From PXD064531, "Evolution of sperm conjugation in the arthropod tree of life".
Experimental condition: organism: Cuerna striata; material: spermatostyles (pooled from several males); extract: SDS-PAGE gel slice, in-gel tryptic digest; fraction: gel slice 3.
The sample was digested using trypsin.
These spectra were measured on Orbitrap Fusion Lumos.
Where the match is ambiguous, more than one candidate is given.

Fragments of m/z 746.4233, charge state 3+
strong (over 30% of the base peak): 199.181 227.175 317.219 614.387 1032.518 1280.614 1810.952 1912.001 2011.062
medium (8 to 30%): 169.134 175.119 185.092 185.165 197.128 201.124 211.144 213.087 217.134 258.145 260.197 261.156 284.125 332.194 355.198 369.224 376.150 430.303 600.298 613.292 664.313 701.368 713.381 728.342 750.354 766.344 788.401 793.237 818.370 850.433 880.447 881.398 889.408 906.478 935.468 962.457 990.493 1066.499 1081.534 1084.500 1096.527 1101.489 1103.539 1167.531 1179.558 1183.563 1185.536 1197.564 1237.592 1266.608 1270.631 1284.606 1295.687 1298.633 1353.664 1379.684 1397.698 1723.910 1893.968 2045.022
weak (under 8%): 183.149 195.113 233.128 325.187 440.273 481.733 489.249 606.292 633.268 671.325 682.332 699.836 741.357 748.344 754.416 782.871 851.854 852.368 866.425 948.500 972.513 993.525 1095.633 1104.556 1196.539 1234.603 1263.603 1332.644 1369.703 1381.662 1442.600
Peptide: ILVTSTDVIH(cam)SWTIPSIGIK
Assignment confidence: 35%
Neutral mass: 2236.248 Da
Ion assignments: a2 199.181; b2 227.175; internal SIG 258.145; y2 260.197; y3 317.219; internal PSIG 355.198; y4 430.303; y6 614.387; y11 1295.687; y15 1723.910; y16 1810.952; y17 1912.001; y18 2011.062